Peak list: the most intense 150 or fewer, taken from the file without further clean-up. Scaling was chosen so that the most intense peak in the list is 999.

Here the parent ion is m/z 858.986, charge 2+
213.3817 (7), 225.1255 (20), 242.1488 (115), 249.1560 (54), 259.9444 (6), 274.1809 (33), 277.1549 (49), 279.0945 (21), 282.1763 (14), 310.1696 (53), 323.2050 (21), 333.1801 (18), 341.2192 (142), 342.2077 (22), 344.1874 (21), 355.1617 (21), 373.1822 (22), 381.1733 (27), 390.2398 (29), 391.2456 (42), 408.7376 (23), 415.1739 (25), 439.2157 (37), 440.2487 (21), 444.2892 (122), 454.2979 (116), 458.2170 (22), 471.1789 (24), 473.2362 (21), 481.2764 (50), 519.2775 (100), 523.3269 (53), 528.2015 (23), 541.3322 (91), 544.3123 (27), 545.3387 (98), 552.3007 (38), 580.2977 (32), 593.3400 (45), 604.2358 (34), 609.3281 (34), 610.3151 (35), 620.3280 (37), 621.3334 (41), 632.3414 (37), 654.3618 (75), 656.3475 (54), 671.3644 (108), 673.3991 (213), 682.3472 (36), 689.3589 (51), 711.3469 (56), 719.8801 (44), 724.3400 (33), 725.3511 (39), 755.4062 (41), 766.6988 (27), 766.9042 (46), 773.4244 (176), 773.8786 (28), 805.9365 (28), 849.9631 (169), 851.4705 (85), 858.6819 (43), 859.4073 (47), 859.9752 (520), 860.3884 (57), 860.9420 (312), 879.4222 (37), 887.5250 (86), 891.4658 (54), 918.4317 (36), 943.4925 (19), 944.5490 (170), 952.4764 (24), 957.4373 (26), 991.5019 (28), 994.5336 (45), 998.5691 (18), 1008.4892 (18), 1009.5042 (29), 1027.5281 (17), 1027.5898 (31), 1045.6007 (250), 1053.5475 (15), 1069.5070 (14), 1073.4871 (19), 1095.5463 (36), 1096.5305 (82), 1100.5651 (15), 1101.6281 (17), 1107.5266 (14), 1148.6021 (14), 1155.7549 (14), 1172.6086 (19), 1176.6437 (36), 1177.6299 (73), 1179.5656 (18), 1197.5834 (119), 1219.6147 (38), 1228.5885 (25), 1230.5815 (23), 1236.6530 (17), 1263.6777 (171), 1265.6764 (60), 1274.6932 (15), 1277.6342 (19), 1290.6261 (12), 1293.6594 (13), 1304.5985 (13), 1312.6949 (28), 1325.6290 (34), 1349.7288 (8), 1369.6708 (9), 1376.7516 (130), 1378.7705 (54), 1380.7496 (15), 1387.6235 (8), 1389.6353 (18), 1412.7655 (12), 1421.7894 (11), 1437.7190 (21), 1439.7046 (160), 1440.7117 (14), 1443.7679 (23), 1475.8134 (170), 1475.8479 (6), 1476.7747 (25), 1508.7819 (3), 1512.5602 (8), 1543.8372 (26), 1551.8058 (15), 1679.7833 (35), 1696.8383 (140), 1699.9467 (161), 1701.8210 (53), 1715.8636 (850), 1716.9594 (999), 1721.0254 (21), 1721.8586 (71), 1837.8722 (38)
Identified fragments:
ion	m/z
y4+	444.29
y5+ +T	545.34
y6+ +Q	673.40
y7+ +K[+86.0368]	887.53
y8+ +G	944.55
y9+ +T	1045.60
y10+ +M	1176.64
y11+ +S	1263.68
y11++	632.34
y12+ +L	1376.75
y13+ +V	1475.81
b2+ +IQ	242.15
b3+ +V	341.22
b4+ +L	454.30
b5+ +S	541.33
b7+ +MT	773.42
b10+ +GK[+86.0368]Q	1172.61
b13+ +TGL	1443.77
y9-H2O+	1027.59
y10-NH3++	580.30
b2-NH3+	225.13
b3-H2O+	323.21
b5-H2O+	523.33
b6-H2O+	654.36
b7-H2O+	755.41
b9-NH3+	1027.53
b12-H2O+	1312.69
prec-H2O++	849.96
prec+	1716.96
Top candidate: IQVLSMTGK[+86.0368]QTGLVR (0.90)
Mods: hydroxyisobutyrylation on K9; Calculated mass: 1715.9604 Da; Intensity explained: 40%; Cleavages seen: 11 of 14; Neutral mass: 1715.957 Da; Residues whose order the peaks leave open: I1-Q2, G12-L13, V14-R15

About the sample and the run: This sample is of Mus musculus origin. Recorded for this sample: material: kidney. Proteins were digested with trypsin. The spectra were recorded on timsTOF Pro. Charge deconvolution was applied to those fragments whose charge was readable.